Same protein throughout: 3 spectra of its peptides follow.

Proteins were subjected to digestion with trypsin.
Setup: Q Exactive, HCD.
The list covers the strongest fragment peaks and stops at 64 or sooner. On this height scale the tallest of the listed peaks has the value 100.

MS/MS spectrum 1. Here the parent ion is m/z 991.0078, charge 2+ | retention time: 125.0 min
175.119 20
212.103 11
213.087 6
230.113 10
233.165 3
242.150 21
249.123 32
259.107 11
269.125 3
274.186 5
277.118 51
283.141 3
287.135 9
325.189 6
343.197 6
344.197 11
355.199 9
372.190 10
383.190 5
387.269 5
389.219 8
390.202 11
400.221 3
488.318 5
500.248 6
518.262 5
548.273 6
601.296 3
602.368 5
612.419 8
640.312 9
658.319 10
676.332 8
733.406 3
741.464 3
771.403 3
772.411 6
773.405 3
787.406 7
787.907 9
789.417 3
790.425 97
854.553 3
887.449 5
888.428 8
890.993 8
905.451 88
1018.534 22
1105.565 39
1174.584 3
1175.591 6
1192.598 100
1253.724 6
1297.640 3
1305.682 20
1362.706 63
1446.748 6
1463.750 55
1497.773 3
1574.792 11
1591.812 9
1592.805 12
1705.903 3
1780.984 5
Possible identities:
1. EFIQTGISSIDGMNTLVR, 0.99
Explained peaks:
175.119 20 y1
212.103 11 internal-QT-H2O
213.087 6 ?
230.113 10 internal-QT
233.165 3 ?
242.150 21 internal-IQ
249.123 32 a2
259.107 11 b2-H2O
269.125 3 internal-QTG-H2O
274.186 5 y2
277.118 51 b2
283.141 3 ?
287.135 9 internal-QTG
325.189 6 internal-IQT-H2O
343.197 6 internal-IQT
344.197 11 ?
355.199 9 ?
372.190 10 b3-H2O
383.190 5 ?
387.269 5 y3
389.219 8 internal-FIQ
390.202 11 b3
400.221 3 internal-IQTG
488.318 5 y4
500.248 6 b4-H2O
518.262 5 b4
548.273 6 ?
601.296 3 b5-H2O
602.368 5 y5
612.419 8 ?
640.312 9 ?
658.319 10 b6-H2O
676.332 8 b6
733.406 3 y6
741.464 3 ?
771.403 3 b7-H2O
772.411 6 y7-H2O
773.405 3 y7-NH3
787.406 7 y15-H2O++
787.907 9 y15-H2O++ 13C
789.417 3 b7
790.425 97 y7
854.553 3 ?
887.449 5 y8-H2O
888.428 8 y8-NH3
890.993 8 ?
905.451 88 y8
1018.534 22 y9
1105.565 39 y10
1174.584 3 ?
1175.591 6 ?
1192.598 100 y11
1253.724 6 ?
1297.640 3 ?
1305.682 20 y12
1362.706 63 y13
1446.748 6 ?
1463.750 55 y14
1497.773 3 ?
1574.792 11 y15-NH3
1591.812 9 y15
1592.805 12 y15 13C
1705.903 3 ?
1780.984 5 ?

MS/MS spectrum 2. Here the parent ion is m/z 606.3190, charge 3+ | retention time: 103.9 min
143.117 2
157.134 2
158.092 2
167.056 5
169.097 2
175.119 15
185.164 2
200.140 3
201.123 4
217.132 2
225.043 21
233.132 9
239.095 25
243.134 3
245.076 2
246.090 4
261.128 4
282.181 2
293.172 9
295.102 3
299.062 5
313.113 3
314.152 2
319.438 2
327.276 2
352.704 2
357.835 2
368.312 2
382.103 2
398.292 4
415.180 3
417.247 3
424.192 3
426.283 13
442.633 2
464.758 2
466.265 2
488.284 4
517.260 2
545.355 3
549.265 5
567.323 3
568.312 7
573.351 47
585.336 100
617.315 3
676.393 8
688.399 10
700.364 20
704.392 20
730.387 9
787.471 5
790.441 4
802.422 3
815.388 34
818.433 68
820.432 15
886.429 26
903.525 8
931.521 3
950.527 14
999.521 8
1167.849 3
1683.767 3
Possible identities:
1. RAVVFMNLADDPAIER, 0.99
Explained peaks:
143.117 2 ?
157.134 2 ?
158.092 2 y1-NH3
167.056 5 ?
169.097 2 internal-PA
175.119 15 y1
185.164 2 ?
200.140 3 ?
201.123 4 ?
217.132 2 ?
225.043 21 ?
233.132 9 ?
239.095 25 ?
243.134 3 internal-IE
245.076 2 ?
246.090 4 internal-MN
261.128 4 ?
282.181 2 internal-PAI
293.172 9 y5++
295.102 3 ?
299.062 5 ?
313.113 3 ?
314.152 2 ?
319.438 2 ?
327.276 2 ?
352.704 2 b6++
357.835 2 ?
368.312 2 ?
382.103 2 ?
398.292 4 ?
415.180 3 internal-LADD
417.247 3 y3
424.192 3 ?
426.283 13 b4
442.633 2 ?
464.758 2 ?
466.265 2 b8++
488.284 4 y4
517.260 2 ?
545.355 3 a5
549.265 5 ?
567.323 3 y5-H2O
568.312 7 y5-NH3
573.351 47 b5
585.336 100 y5
617.315 3 ?
676.393 8 a6
688.399 10 ?
700.364 20 y6
704.392 20 b6
730.387 9 ?
787.471 5 ?
790.441 4 a7
802.422 3 ?
815.388 34 y7
818.433 68 b7
820.432 15 ?
886.429 26 y8
903.525 8 a8
931.521 3 b8
950.527 14 ?
999.521 8 y9
1167.849 3 ?
1683.767 3 ?

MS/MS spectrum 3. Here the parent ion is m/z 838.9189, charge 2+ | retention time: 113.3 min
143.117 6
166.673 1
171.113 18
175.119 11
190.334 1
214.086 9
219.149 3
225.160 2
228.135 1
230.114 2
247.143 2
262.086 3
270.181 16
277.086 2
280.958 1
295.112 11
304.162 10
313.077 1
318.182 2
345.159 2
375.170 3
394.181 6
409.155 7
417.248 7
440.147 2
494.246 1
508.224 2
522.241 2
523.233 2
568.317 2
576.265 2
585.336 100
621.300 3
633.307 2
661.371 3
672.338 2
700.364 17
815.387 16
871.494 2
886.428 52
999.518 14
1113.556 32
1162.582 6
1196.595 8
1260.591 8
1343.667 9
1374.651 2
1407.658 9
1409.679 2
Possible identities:
1. AVVFM(ox)NLADDPAIER, 0.99
Explained peaks:
143.117 6 a2
166.673 1 ?
171.113 18 b2
175.119 11 y1
190.334 1 ?
214.086 9 ?
219.149 3 internal-VF-CO
225.160 2 ?
228.135 1 internal-NL
230.114 2 ?
247.143 2 internal-VF
262.086 3 internal-M(ox)N
270.181 16 b3
277.086 2 ?
280.958 1 ?
295.112 11 internal-FM(ox)
304.162 10 y2
313.077 1 ?
318.182 2 ?
345.159 2 ?
375.170 3 internal-M(ox)NL
394.181 6 internal-VFM(ox)
409.155 7 internal-FM(ox)N
417.248 7 b4
440.147 2 ?
494.246 1 ?
508.224 2 internal-VFM(ox)N
522.241 2 internal-FM(ox)NL
523.233 2 ?
568.317 2 ?
576.265 2 ?
585.336 100 y5
621.300 3 ?
633.307 2 ?
661.371 3 ?
672.338 2 ?
700.364 17 y6
815.387 16 y7
871.494 2 ?
886.428 52 y8
999.518 14 y9
1113.556 32 y10
1162.582 6 ?
1196.595 8 y11-CH4SO
1260.591 8 b12
1343.667 9 y12-CH4SO
1374.651 2 ?
1407.658 9 y12
1409.679 2 ?

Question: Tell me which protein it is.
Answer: A-type ATP synthase subunit B (atpB, R9T4G3, Methanomassiliicoccus intestinalis).

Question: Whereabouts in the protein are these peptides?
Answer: EFIQTGISSIDGMNTLVR (128-145), RAVVFMNLADDPAIER (208-223), AVVFMNLADDPAIER (209-223).

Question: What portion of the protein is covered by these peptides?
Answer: Sequence coverage is 7% (34 of 463 residues).